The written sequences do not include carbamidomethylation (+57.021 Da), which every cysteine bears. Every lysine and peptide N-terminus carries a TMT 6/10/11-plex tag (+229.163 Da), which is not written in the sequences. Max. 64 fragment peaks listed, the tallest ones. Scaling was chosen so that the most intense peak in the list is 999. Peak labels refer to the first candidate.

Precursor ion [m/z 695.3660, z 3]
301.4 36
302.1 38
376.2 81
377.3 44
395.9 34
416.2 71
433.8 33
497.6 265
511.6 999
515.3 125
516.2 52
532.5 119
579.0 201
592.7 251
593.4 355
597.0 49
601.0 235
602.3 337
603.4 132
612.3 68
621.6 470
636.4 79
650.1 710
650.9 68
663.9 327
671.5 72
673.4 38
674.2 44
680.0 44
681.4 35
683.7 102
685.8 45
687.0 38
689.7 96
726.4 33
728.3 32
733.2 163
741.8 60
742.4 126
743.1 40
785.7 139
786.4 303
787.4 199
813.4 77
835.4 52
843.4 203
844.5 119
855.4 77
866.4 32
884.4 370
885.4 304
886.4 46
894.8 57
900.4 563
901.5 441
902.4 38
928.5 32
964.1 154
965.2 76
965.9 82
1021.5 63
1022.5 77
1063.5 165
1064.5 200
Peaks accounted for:
511.6 → b_9^2
650.1 → b_12^2
900.4 → y_7
621.6 → b_11^2
884.4 → b_8
602.3 → y_3
786.4 → y_5
592.7 → b_10^2
601.0 → y_9^2
843.4 → y_6
787.4 → y_5 13C
1063.5 → y_8
785.7 → y_14^2
603.4 → y_3 13C
515.3 → b_3
532.5 → y_8^2
844.5 → y_6 13C
376.2 → y_1
636.4 → y_10^2
813.4 → b_7
416.2 → b_2
612.3 → b_4
1021.5 → b_9
741.8 → b_14^2
516.2 → b_3 13C
680.0 → y_11^2
726.4 → b_6
866.4 → b_8-H2O
Match: GEVPGGSAHYGGPSPEK 99%
PTMs: only the fixed ones; Molecular formula: C86[13C]8H144N22[15N]2O29; Precursor mass error: +1.0 ppm; Protein's organism: Homo sapiens; Precursor neutral mass: 2083.076 Da; Order taken from the database: G1-E2, P13-S14, P15-E16

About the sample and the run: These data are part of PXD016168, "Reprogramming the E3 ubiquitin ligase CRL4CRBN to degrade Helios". Origin (species): Homo sapiens. Sample conditions: run type: fraction series; strain: Jurkat; material: cells; health: T-cell acute lymphoblastic leukemia cell line; time: 4 hours; tmt channels: vehicle (DMSO) x3, ALV1 1 µM, ALV2 1 µM; fraction: 5. Digest: trypsin. Precursors were fragmented using CID; instrument: Orbitrap Fusion Lumos. Fragment masses are of low resolution, good to about 0.5 m/z.